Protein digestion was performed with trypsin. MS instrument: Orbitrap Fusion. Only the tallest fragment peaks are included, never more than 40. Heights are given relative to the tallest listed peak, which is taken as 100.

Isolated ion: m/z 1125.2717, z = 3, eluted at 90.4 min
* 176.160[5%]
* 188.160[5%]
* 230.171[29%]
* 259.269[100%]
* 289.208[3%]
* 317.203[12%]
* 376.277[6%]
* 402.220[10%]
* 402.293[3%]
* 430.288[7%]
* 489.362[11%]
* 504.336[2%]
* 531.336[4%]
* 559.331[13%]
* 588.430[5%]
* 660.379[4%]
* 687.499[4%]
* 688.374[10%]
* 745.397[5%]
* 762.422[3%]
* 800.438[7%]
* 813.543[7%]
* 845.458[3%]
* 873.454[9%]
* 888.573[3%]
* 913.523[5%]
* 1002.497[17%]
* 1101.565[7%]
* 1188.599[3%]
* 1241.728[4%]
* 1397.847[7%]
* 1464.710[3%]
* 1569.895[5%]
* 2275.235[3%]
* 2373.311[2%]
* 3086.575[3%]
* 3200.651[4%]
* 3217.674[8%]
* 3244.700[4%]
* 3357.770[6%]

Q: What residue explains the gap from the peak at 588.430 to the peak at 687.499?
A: A gap of 99.069 fits valine (V), residue mass 99.068.

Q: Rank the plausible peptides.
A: (+229.16)-SLEEGQEVSFEIVEGNRGPQASNVVK(+229.16)L
Estimated confidence: 0.99
Alternative assignments: none

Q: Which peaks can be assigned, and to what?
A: 230.171 whole tag; 289.208 a1; 317.203 b1; 402.293 a2; 430.288 b2; 489.362 y2; 531.336 a3; 559.331 b3; 588.430 y3; 660.379 a4; 687.499 y4; 688.374 b4; 745.397 b5; 845.458 a6; 873.454 b6; 888.573 y6; 1002.497 b7; 1101.565 b8; 1188.599 b9; 1397.847 y11; 1464.710 b11